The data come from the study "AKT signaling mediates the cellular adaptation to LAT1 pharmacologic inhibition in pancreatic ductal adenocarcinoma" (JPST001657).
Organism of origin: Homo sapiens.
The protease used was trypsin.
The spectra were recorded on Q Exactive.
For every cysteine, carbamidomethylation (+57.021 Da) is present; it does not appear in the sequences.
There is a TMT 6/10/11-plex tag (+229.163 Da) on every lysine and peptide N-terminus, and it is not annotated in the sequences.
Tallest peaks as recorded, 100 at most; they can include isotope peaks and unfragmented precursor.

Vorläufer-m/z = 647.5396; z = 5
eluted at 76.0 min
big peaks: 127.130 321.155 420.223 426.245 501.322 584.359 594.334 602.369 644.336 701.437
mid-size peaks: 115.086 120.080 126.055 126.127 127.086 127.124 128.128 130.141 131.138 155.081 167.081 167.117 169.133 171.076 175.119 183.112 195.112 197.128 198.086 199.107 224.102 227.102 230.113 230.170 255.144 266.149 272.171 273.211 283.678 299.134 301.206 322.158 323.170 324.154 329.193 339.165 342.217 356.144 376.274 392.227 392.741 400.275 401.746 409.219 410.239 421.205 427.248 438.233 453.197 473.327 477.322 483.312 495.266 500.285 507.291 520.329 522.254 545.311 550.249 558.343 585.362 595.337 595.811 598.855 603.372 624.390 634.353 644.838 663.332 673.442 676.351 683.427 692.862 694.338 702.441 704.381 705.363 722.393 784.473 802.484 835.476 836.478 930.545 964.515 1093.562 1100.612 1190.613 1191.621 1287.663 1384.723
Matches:
* AVTTVTQSTPVPGPSVPPPEELQVS[+79.9663]PGPR	99%
Elemental formula: C137[13C]4H231N35[15N]O48P
Monoisotopic mass: 3232.6584 Da
Explained intensity: 75%
Bonds covered: 11 of 28
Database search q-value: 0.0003
Neutral mass: 3232.662 Da
Residues whose order the peaks leave open: S8-S25
Ion assignments: 175.119: y1; 272.171: y2; 329.193: y3; 426.245: y4; 301.206: b1; 400.275: b2; 501.322: b3; 602.369: b4; 701.437: b5; 802.484: b6; 930.545: b7; 255.144: y2-NH3; 409.219: y4-NH3; 495.266: y5-H3PO4; 594.334: y6-H3PO4; 722.393: y7-H3PO4; 835.476: y8-H3PO4; 964.515: y9-H3PO4; 1093.562: y10-H3PO4; 1190.613: y11-H3PO4; 595.811: y11-H3PO4^2; 1287.663: y12-H3PO4; 644.336: y12-H3PO4^2; 1384.723: y13-H3PO4; 692.862: y13-H3PO4^2; 483.312: b3-H2O; 584.359: b4-H2O; 683.427: b5-H2O; 784.473: b6-H2O; 1100.612: b9-H2O; 273.211: a1; 473.327: a3; 673.442: a5; 127.086: internal PG-CO; 155.081: internal PG; 167.117: internal PP-CO; 169.133: internal PV-CO; 195.112: internal PP; 197.128: internal PV; 199.107: internal TP; 227.102: internal PE; 230.113: internal TQ; 324.154: internal PPE; 339.165: internal PGPS; 356.144: internal PEE; 421.205: internal PPPE; 438.233: internal PGPSV; 453.197: internal PPEE; 550.249: internal PPPEE; 663.332: internal PPPEEL; 694.338: internal PPEELQ; 230.170: tag ion; 126.127: reporter; 127.124: reporter; 127.130: reporter; 128.128: reporter; 130.141: reporter; 131.138: reporter; 427.248: y4 isotope; 585.362: b4-H2O isotope; 595.337: y6-H3PO4 isotope; 603.372: b4 isotope; 644.838: y12-H3PO4^2 isotope; 702.441: b5 isotope; 836.478: y8-H3PO4 isotope; 1191.621: y11-H3PO4 isotope